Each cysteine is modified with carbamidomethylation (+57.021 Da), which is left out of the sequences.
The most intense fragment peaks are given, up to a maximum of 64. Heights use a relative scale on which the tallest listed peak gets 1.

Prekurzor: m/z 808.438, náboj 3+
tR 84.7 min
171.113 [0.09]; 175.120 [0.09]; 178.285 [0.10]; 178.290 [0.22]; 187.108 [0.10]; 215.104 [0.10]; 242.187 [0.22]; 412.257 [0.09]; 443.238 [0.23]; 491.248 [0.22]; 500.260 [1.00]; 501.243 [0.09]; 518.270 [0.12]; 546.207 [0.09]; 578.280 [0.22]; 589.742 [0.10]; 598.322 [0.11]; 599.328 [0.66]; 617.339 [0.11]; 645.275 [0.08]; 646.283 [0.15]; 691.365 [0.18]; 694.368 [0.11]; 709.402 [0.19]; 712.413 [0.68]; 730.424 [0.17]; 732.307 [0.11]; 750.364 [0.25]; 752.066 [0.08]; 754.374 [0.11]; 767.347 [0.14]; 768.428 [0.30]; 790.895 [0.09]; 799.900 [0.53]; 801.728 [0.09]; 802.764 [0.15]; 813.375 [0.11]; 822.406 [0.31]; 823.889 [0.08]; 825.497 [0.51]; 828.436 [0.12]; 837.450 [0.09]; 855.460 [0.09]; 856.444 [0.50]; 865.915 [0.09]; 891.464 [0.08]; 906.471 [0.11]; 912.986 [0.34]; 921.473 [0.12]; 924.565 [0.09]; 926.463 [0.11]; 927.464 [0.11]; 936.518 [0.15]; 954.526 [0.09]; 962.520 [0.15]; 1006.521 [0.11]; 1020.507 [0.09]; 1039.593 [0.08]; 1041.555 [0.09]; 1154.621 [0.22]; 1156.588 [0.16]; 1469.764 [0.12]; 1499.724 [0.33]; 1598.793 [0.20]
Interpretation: no reliable match
Measured neutral mass: 2422.292 Da

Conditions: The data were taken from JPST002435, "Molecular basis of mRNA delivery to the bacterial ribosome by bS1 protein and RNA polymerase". Species: Escherichia coli. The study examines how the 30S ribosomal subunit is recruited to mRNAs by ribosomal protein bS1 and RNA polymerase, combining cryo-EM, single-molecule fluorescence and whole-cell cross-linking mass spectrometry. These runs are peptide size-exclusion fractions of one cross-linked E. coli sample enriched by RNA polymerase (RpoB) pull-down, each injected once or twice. Sample conditions: fraction: peptide SEC fraction 7. Digestion of the proteins employed trypsin. Peptides were fragmented with HCD and the spectra were recorded on Orbitrap Fusion Lumos.